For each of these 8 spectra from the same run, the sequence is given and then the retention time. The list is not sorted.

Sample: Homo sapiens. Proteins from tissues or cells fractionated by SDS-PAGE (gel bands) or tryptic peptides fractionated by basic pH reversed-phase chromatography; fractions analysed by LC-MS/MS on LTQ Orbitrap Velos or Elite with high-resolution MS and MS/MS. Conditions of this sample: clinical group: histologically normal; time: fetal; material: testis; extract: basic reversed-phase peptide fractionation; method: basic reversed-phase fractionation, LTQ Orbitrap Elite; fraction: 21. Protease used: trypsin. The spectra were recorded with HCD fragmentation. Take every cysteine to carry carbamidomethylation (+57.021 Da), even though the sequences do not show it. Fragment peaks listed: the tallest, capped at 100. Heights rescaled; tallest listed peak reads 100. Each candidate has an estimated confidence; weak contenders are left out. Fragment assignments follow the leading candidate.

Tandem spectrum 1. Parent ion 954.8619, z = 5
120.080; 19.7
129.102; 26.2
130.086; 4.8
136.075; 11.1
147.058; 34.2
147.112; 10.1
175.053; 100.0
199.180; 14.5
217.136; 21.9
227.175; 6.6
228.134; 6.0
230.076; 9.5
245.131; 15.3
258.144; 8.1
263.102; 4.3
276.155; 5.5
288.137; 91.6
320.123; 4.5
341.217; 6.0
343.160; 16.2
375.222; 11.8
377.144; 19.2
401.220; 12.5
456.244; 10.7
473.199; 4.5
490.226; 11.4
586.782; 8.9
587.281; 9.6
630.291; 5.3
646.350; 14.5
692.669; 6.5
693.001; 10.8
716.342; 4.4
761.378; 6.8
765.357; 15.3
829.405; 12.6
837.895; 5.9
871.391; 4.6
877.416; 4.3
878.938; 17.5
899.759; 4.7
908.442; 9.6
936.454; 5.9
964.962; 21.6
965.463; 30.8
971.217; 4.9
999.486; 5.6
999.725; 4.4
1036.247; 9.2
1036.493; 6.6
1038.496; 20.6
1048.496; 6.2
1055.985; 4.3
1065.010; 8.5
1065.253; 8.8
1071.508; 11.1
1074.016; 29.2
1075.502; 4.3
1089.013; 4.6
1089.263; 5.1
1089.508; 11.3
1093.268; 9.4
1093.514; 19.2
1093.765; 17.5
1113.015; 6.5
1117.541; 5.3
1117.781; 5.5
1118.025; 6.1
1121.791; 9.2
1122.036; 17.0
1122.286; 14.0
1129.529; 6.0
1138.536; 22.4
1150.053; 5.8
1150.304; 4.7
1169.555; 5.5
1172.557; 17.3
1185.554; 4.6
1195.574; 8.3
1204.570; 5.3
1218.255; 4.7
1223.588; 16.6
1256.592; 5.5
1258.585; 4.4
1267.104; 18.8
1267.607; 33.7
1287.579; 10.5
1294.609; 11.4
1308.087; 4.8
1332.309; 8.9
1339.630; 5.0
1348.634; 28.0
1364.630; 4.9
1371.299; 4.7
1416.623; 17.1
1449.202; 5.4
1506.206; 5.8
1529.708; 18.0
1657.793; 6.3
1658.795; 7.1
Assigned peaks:
175.053: b1
288.137: b2
147.058: a1
1267.607: y22^2+ iso1
965.463: y16^2+ iso1
1074.016: y18^2+
1348.634: y23^2+
129.102: y1-H2O
1138.536: y19^2+
964.962: y16^2+
1038.496: y17^2+
120.080: imm(F)
377.144: internal NDF
1267.104: y22^2+
1529.708: y12
878.938: y14^2+
1172.557: y9
1416.623: y11
1223.588: y21^2+
343.160: internal LND
765.357: y12^2+
199.180: internal LL-CO
646.350: y5
829.405: y13^2+
401.220: b3
375.222: y3
490.226: internal LNDF
1071.508: y8
136.075: imm(Y)
693.001: y17^3+ iso1
456.244: internal LLND
1287.579: y10
147.112: y1
587.281: y9^2+ iso1
908.442: y7
230.076: internal ND
586.782: y9^2+
1065.010: y18-H2O^2+
258.144: y2-H2O
1658.795: y13 iso1
761.378: y6
227.175: internal LL
692.669: y17^3+
1657.793: y13
1129.529: y19-H2O^2+
228.134: internal LN
341.217: internal LLN
936.454: y15^2+
276.155: y2
630.291: b5
1339.630: b23-NH3^2+
130.086: y1-NH3
320.123: internal FGD
716.342: y18^3+
1258.585: y22-NH3^2+
263.102: internal DF
Peptide call: (+43.01)-MLLNDFLNDQNRDKNSIYSGLEAFGDVKLEDTYFDRDVEK (0.99)
RT (min): 72.2

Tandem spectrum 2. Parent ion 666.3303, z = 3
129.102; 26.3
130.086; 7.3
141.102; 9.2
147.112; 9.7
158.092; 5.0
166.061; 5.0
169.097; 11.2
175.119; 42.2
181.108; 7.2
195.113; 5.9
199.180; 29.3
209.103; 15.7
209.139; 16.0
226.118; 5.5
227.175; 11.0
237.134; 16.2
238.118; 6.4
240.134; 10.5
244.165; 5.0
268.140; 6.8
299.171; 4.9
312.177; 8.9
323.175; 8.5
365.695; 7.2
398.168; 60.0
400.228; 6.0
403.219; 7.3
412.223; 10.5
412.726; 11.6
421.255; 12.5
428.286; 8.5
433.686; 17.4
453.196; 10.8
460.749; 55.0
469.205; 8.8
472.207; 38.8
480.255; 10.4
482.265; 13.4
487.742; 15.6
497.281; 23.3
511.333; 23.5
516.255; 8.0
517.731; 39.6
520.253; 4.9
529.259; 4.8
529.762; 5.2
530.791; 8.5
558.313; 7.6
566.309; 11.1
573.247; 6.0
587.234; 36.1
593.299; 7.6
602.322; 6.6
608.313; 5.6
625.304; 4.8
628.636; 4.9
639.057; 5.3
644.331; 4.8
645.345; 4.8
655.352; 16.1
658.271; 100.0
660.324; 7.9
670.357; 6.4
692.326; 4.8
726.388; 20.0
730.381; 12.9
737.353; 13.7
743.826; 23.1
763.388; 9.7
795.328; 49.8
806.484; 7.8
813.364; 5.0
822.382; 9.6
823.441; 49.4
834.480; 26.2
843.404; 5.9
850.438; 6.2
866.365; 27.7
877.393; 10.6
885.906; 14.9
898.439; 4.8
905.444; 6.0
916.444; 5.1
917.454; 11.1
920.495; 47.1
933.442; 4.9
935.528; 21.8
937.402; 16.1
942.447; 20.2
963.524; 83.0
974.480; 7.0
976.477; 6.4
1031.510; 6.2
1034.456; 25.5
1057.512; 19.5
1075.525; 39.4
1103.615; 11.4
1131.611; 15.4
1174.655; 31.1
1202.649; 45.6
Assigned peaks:
658.271: y5
963.524: b8
398.168: y6^2+
795.328: y6
1202.649: b11
175.119: y1
517.731: y9^2+
472.207: y3
587.234: y4
1174.655: a11
199.180: a2
866.365: y7
834.480: b7
1034.456: y9
511.333: b4
743.826: y13^2+
935.528: a8
942.447: y16^2+
433.686: y7^2+
937.402: y8
209.103: internal AH
1131.611: b10
885.906: y15^2+
482.265: b8^2+
1103.615: a10
169.097: internal PA
566.309: b10^2+
227.175: b2
453.196: internal PPEE
877.393: y15-NH3^2+
240.134: internal PAA
480.255: internal RPPE
763.388: b14^2+
141.102: internal PA-CO
312.177: y2
469.205: y8^2+
530.791: b9^2+
660.324: parent-H2O^3+
806.484: a7
181.108: internal AH-CO
670.357: b12^2+
573.247: y10-H2O^2+
195.113: internal PP
843.404: b15^2+
158.092: y1-NH3
813.364: y14-NH3^2+
628.636: y16^3+
933.442: y16-H2O^2+
Peptide call: LLQRPPEEPAAHAN(+0.98)CHR (0.99)
Probably co-isolated: HVALHSASNGTPPAGTPPGAR (3+), giving b2 237.134, y4 400.228, b4 421.255, y5 497.281, b5 558.313, b6 645.345, y7 655.352, y8 726.388, y9 823.441, b9 917.454, y10 920.495, b10 974.480, b11 1075.525
RT (min): 18.6

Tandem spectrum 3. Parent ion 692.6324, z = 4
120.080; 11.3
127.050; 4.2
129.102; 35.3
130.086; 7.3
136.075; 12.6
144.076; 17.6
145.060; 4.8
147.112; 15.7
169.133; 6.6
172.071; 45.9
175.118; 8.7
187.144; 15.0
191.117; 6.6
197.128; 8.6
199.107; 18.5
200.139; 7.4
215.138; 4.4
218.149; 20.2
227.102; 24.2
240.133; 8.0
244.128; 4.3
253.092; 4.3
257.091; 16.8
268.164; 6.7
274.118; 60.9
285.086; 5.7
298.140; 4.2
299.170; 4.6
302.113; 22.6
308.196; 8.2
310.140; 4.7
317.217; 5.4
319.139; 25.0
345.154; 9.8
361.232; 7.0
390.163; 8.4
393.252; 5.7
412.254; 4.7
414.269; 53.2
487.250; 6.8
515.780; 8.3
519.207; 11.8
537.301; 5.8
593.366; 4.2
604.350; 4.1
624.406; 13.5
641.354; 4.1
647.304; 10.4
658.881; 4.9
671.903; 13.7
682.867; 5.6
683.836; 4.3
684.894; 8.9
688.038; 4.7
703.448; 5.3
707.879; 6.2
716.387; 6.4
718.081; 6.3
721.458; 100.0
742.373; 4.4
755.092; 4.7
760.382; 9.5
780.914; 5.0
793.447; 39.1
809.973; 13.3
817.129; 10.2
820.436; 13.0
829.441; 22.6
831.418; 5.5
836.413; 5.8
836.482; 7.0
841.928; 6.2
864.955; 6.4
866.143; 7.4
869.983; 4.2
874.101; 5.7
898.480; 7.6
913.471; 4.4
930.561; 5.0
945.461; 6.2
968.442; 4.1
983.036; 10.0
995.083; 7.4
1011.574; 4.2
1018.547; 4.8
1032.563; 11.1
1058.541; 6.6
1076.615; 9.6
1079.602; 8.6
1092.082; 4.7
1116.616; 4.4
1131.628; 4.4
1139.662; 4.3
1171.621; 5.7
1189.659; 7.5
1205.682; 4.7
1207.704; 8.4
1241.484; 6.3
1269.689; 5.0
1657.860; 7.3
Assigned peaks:
721.458: y7
414.269: y4
172.071: b1
793.447: y21^3+
129.102: y1-H2O
319.139: b2
227.102: internal PE
302.113: b2-NH3
218.149: y2
199.107: internal PE-CO
144.076: a1
147.112: y1
624.406: y6
809.973: y15^2+
136.075: imm(Y)
519.207: internal PEYE
120.080: imm(F)
647.304: internal PEYEK
817.129: y22^3+
1076.615: y19^2+
760.382: internal PEYEKI
1079.602: y10
197.128: internal PV
390.163: internal PEY
1207.704: y11
308.196: internal PPI
1189.659: y21^2+
866.143: y23^3+
995.083: y18^2+
200.139: y2-H2O
130.086: y1-NH3
836.482: y8
361.232: y7^2+
487.250: internal KDKD
268.164: internal PVA
169.133: internal PV-CO
718.081: y19^3+
317.217: y3
780.914: b13^2+
930.561: y17^2+
310.140: internal DPP
412.254: internal IANI
299.170: internal IAN
244.128: internal KD
298.140: internal APE
604.350: y11^2+
Peptide call: (+43.01)-QFAPEYEKIANILKDKDPPIPVAK (0.99)
RT (min): 59.6

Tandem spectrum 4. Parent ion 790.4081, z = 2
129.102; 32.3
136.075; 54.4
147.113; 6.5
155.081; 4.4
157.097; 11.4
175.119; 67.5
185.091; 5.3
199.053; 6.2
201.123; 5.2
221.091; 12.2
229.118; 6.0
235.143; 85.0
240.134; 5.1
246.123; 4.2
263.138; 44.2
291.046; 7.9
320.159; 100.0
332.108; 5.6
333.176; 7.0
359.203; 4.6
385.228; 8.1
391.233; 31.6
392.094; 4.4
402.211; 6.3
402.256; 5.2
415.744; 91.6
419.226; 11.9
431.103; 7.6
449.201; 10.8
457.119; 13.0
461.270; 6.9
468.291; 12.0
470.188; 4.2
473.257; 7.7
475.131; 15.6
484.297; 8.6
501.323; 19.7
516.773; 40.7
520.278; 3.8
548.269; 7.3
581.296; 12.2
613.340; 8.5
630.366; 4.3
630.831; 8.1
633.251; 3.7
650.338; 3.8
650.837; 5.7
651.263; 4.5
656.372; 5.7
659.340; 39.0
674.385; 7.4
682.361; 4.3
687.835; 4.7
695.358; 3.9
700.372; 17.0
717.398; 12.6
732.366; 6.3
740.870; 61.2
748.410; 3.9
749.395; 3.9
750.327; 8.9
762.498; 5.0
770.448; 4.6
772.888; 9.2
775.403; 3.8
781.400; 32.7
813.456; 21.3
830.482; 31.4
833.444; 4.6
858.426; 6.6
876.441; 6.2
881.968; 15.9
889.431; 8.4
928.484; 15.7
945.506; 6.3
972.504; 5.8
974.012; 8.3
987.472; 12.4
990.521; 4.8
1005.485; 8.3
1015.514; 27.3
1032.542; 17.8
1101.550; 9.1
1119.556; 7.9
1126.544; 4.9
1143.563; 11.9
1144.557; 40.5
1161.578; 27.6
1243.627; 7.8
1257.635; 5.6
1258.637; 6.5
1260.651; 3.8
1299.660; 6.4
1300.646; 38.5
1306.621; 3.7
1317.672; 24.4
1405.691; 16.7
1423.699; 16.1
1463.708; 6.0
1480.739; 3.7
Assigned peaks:
320.159: b3
415.744: y7^2+
235.143: a2
175.119: y1
740.870: y13^2+
136.075: imm(Y)
263.138: b2
516.773: y9^2+
1144.557: y10-NH3
659.340: y12^2+
1300.646: y12-NH3
781.400: parent-H2O^2+
129.102: internal GV-CO
391.233: a4
830.482: y7
1161.578: y10
1015.514: y9-NH3
1317.672: y12
813.456: y7-NH3
501.323: y4
1032.542: y9
700.372: y6-NH3
1405.691: b13
928.484: y8-NH3
717.398: y6
221.091: internal YG
581.296: y10^2+
419.226: b4
1143.563: y10-H2O
157.097: internal GV
449.201: internal YGVE
750.327: b7
484.297: y4-NH3
613.340: y5-NH3
630.831: y11^2+
385.228: y3-NH3
1243.627: y11-NH3
473.257: y8^2+
548.269: b5
1299.660: y12-H2O
945.506: y8
229.118: internal VE
1463.708: y13-NH3
650.837: y12-H2O^2+ iso1
332.108: internal ESD
201.123: internal LS
402.256: y3
630.366: y5
1260.651: y11
520.278: a5
650.338: y12-H2O^2+
1480.739: y13
Peptide call: VYGVESDLSEVARR (0.99)
RT (min): 35.7

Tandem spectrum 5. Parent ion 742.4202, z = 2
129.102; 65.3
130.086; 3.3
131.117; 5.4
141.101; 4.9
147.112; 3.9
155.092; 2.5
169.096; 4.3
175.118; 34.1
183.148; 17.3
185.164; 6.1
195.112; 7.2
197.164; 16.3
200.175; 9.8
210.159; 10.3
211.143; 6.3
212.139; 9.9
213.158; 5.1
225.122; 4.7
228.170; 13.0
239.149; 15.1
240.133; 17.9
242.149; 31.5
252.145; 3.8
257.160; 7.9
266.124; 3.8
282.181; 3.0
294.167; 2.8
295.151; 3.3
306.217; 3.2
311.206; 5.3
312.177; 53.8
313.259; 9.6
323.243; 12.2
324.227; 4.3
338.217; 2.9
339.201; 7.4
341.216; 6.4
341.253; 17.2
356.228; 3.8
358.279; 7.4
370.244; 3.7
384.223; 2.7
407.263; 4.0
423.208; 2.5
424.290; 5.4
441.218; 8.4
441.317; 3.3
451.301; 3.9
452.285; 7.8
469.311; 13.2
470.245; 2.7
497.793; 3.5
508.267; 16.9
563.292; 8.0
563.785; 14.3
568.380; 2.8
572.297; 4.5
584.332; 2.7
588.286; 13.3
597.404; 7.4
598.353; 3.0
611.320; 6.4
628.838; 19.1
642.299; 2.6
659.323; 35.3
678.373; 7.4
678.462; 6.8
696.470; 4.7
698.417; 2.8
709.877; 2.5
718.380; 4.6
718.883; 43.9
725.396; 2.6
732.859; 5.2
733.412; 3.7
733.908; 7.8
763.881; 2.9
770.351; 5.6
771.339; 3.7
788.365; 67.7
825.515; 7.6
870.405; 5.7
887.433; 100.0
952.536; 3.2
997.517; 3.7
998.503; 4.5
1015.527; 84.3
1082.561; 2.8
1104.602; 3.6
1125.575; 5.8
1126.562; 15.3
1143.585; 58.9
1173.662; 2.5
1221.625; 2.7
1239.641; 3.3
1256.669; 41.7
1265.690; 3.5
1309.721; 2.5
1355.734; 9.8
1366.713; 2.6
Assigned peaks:
887.433: y7
1015.527: y8
788.365: y6
1143.585: y9
312.177: y2
1256.669: y10
659.323: y5
175.118: y1
242.149: internal IQ
628.838: y10^2+
341.253: b3
508.267: y8^2+
1126.562: y9-NH3
563.785: y9-NH3^2+
588.286: y4
469.311: b4
228.170: b2
323.243: b3-H2O
210.159: b2-H2O
200.175: a2
1355.734: y11
313.259: a3
441.218: y3
563.292: y9-H2O^2+
257.160: internal QK
452.285: b4-NH3
733.908: parent-NH3^2+
825.515: b7
678.373: y11^2+
597.404: b5
678.462: b6-H2O
341.216: internal VIQ
211.143: b2-NH3
185.164: internal VI-CO
1125.575: y9-H2O
870.405: y7-NH3
770.351: y6-H2O
213.158: internal VI
696.470: b6
572.297: y9^2+
998.503: y8-NH3
324.227: b3-NH3
451.301: b4-H2O
356.228: internal QKV
997.517: y8-H2O
370.244: internal IQK
771.339: y6-NH3
733.412: parent-H2O^2+
441.317: a4
1239.641: y10-NH3
295.151: y2-NH3
294.167: y2-H2O
642.299: y5-NH3
1309.721: b11
423.208: y3-H2O
Peptide call: KVIQKVEAFEHR (0.99)
RT (min): 20.5

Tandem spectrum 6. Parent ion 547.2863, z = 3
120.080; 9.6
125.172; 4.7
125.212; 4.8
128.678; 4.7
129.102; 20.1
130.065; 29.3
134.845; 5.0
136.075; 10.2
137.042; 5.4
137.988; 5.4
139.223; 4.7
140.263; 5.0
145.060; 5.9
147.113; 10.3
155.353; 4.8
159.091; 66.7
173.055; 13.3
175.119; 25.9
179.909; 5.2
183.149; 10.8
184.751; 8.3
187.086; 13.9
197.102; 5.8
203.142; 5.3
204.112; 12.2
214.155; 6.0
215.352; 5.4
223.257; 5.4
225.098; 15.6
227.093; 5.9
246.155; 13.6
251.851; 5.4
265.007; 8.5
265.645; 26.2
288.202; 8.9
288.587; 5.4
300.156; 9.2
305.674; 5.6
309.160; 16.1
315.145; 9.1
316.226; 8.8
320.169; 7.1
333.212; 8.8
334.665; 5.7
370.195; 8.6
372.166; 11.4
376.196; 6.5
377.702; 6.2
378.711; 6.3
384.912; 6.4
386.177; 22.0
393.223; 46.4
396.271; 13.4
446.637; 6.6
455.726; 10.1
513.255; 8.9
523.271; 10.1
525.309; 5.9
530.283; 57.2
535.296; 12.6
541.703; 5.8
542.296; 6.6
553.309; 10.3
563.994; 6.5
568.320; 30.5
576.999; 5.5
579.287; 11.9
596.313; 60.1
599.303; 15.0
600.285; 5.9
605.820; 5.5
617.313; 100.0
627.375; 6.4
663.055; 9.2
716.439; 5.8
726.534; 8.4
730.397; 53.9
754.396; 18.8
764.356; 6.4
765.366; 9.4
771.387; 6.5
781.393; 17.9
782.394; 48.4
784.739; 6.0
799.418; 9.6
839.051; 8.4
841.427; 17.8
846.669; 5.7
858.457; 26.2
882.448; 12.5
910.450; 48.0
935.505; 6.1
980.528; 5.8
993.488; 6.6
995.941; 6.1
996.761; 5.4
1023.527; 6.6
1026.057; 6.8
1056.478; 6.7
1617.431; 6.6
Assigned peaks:
617.313: y5
159.091: imm(W)
596.313: b5
530.283: y4
730.397: y6
782.394: b6
910.450: b7
393.223: y3
568.320: a5
858.457: y7
265.645: y4^2+
175.119: y1
386.177: b3
754.396: a6
841.427: y7-NH3
309.160: y5^2+
225.098: internal SH
599.303: y5-H2O
246.155: y2
173.055: b1
579.287: b5-NH3
372.166: internal SHF
455.726: b7^2+
120.080: imm(F)
765.366: b6-NH3
300.156: y5-H2O^2+
315.145: internal WQ
513.255: y4-NH3
1023.527: b8
376.196: y3-NH3
600.285: y5-NH3
145.060: a1
197.102: internal SH-CO
Peptide call: (+43.01)-EGRPIWQLSHFAR (0.99)
RT (min): 44.0

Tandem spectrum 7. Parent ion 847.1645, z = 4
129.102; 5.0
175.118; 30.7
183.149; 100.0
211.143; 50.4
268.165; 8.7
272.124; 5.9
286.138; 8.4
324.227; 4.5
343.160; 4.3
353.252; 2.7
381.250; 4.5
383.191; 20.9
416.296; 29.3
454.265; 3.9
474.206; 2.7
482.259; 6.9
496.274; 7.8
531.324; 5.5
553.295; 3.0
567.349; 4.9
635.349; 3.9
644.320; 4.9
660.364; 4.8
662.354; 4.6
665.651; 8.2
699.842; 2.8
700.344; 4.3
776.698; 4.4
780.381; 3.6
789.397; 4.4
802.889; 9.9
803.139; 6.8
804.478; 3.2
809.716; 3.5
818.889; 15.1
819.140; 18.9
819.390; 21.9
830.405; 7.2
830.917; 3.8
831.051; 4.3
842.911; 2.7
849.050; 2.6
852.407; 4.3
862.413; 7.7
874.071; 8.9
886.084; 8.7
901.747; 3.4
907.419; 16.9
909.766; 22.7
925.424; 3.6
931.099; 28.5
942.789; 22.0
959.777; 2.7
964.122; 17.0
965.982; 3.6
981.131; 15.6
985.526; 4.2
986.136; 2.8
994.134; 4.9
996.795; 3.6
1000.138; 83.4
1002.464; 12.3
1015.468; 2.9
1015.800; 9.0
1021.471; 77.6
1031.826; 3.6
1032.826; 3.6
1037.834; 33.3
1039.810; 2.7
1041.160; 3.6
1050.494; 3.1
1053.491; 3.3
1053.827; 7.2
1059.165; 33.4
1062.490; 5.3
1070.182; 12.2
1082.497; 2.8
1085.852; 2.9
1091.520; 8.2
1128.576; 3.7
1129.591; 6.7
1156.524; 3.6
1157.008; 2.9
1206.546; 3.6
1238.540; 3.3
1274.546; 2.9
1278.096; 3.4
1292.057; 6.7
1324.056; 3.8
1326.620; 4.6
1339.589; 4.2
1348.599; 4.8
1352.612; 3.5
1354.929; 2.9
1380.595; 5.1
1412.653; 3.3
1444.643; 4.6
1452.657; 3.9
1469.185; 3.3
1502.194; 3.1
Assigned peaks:
183.149: a2
1021.471: y26^3+
211.143: b2
1059.165: y27^3+
175.118: y1
416.296: y3
931.099: y23^3+
819.390: y28^4+ iso2
383.191: internal PIGD
819.140: y28^4+ iso1
964.122: y24^3+
907.419: y22^3+
818.889: y28^4+
1002.464: y25^3+
268.165: internal PIG
286.138: internal IGD
1091.520: y28^3+
665.651: y16^3+
496.274: b5
862.413: y14^2+
482.259: internal PIGDV
272.124: internal GDV
531.324: y4
660.364: y5
381.250: b4
324.227: b3
776.698: y19^3+
343.160: internal GDVA
831.051: y20^3+
985.526: y8
635.349: y11^2+
780.381: y13-NH3^2+
553.295: internal PIGDVA
1082.497: y18-NH3^2+
353.252: a4
Peptide call: LPIGDVATQYFADRDM(+15.99)FCAGRVPEEDLKR (0.99)
RT (min): 48.5

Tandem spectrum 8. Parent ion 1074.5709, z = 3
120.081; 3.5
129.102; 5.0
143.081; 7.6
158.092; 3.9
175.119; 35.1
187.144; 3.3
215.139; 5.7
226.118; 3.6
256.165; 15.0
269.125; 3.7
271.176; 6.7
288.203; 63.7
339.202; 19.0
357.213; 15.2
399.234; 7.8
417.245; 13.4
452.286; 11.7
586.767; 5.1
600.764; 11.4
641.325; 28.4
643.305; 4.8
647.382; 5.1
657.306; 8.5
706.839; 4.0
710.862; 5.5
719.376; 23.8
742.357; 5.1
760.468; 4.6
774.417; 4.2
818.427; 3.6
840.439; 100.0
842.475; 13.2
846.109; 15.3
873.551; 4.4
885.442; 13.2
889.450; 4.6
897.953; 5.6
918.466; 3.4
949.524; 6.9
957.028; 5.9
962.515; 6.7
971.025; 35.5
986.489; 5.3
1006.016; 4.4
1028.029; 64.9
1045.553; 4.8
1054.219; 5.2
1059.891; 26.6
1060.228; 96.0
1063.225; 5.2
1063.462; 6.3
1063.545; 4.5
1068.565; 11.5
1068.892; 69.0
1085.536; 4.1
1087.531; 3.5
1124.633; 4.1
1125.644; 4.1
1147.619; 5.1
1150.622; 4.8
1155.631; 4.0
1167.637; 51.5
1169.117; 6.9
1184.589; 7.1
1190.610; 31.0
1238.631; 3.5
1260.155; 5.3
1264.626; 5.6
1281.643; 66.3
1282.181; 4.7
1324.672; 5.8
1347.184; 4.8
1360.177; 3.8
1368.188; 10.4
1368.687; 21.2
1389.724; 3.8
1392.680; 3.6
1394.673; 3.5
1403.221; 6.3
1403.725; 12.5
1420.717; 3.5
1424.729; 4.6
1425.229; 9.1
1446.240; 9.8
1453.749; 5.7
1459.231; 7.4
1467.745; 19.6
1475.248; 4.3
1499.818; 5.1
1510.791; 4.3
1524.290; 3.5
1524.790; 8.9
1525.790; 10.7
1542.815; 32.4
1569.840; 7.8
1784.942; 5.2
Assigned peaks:
840.439: y14^2+
1068.892: parent-NH3^3+
1281.643: y11
1028.029: y17^2+
288.203: y2
1167.637: b10
971.025: b16^2+
175.119: y1
1542.815: b13
1190.610: y20^2+
641.325: y11^2+
719.376: y12^2+
1368.687: y23-NH3^2+ iso1
1467.745: b25^2+
339.202: b3-H2O
357.213: b3
256.165: b2
417.245: y3
885.442: y7
842.475: b7
1403.725: b24^2+ iso1
452.286: b4-H2O
1068.565: parent-H2O^3+
1525.790: b13-NH3
1368.188: y23-NH3^2+
1425.229: y24-NH3^2+ iso1
1524.790: b26^2+ iso1
399.234: y3-H2O
143.081: b1
1459.231: b25-NH3^2+
1184.589: y10
1169.117: b20^2+
962.515: b16-NH3^2+
271.176: y2-NH3
1403.221: b24^2+
1324.672: y22-NH3^2+
215.139: internal LT
897.953: y15^2+
1264.626: y11-NH3
710.862: y12-NH3^2+
1260.155: y21-NH3^2+
986.489: y8
1784.942: b15
643.305: y5-NH3
1424.729: y24-NH3^2+
1475.248: y25-NH3^2+
1085.536: y18^2+
158.092: y1-NH3
226.118: internal PQ
1087.531: y9
1524.290: b26^2+
1420.717: y12-NH3
120.081: imm(F)
187.144: internal LT-CO
Peptide call: (+43.01)-VLTLSERPLDFLDLERPPTTPQNEEIR (0.99)
RT (min): 68.6